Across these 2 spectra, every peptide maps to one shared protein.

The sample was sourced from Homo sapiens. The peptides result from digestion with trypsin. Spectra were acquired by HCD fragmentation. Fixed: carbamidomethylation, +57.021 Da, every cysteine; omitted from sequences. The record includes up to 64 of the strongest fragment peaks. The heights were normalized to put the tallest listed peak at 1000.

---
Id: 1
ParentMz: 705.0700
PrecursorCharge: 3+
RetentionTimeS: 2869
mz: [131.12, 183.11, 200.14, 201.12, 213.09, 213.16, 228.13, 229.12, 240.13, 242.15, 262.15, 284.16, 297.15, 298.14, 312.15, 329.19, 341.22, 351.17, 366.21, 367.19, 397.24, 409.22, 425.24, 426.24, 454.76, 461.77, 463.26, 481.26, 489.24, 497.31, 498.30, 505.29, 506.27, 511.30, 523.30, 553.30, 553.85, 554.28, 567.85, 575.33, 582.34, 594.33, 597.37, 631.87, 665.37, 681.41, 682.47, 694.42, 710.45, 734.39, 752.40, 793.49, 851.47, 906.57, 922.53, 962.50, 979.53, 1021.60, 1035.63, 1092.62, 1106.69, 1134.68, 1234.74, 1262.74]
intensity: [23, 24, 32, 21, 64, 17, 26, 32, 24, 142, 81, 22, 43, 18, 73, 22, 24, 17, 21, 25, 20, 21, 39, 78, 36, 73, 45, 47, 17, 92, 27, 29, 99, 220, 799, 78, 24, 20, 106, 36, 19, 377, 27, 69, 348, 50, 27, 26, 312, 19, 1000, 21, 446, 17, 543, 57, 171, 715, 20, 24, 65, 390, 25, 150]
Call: VELRVLPDVLQVSAAPPGPR (confidence 90%)
Marked peaks:
mz,ion
200.14,int(QV-CO)
201.12,a2
213.09,int(PD)
213.16,int(VL)
228.13,int(QV)
229.12,b2
240.13,int(AAP)
242.15,int(LQ)
262.15,y5++
312.15,int(PDV)
329.19,y3
341.22,int(VLQ)
409.22,y4-NH3
425.24,int(VLPD)
426.24,y4
461.77,b8++
481.26,y10-H2O++
498.30,b4
506.27,y5-NH3
511.30,b9++
523.30,y5
553.30,int(PDVLQ)
567.85,b10++
594.33,y6
597.37,b5
631.87,b11++
665.37,y7
681.41,b12++
710.45,b6
734.39,y8-H2O
752.40,y8
851.47,y9
922.53,b8
962.50,y10-NH3
979.53,y10
1021.60,b9
1092.62,y11
1106.69,a10
1134.68,b10
1234.74,a11
1262.74,b11

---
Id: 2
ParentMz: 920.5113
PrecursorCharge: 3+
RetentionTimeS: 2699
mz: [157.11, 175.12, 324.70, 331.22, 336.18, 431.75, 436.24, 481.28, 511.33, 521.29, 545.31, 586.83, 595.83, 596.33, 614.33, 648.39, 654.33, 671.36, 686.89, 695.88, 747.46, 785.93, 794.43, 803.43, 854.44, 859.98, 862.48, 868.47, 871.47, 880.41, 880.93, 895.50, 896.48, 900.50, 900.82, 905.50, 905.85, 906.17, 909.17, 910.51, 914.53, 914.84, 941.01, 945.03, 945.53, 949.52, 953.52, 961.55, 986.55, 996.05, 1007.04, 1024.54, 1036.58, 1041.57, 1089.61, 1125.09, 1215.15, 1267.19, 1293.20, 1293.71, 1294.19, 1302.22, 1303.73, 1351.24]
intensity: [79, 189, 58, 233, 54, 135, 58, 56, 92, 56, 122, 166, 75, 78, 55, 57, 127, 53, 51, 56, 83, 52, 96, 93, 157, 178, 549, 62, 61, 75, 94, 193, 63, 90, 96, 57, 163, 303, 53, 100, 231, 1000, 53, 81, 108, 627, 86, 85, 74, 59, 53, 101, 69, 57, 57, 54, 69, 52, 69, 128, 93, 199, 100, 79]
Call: RAVLAHVDVQTLSSQLAVTVGPGERR (confidence 99%)
Marked peaks:
mz,ion
157.11,y1-H2O
175.12,y1
324.70,b6++
331.22,y2
336.18,y6++
431.75,b8++
436.24,y8++
481.28,b9++
511.33,b5
521.29,y10++
545.31,b10++
586.83,b11-H2O++
595.83,b11++
596.33,y5-H2O
614.33,y5
648.39,b6
654.33,y6-NH3
671.36,y6
686.89,b13-H2O++
695.88,b13++
747.46,b7
794.43,b15-H2O++
803.43,b15++
854.44,y8-NH3
859.98,b16++
862.48,b8
868.47,y25+++
871.47,y8
895.50,b17++
914.84,p-NH3+++
941.01,y18-NH3++
945.03,b18++
945.53,b18++ isotope
949.52,y18++
953.52,y9-NH3
961.55,b9
986.55,b19-H2O++
1007.04,y19++
1024.54,y10-NH3
1036.58,b20-NH3++
1041.57,y10
1089.61,b10
1125.09,y21++
1215.15,b24++
1293.20,b25++
1293.71,y25-NH3++
1302.22,y25++
1303.73,b12

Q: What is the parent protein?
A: Immunoglobulin superfamily member 8 (IGSF8, Q969P0).

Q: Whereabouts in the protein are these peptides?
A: VELRVLPDVLQVSAAPPGPR (144-163), RAVLAHVDVQTLSSQLAVTVGPGERR (290-315).

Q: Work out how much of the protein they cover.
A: A total of 46 of 613 residues (8%).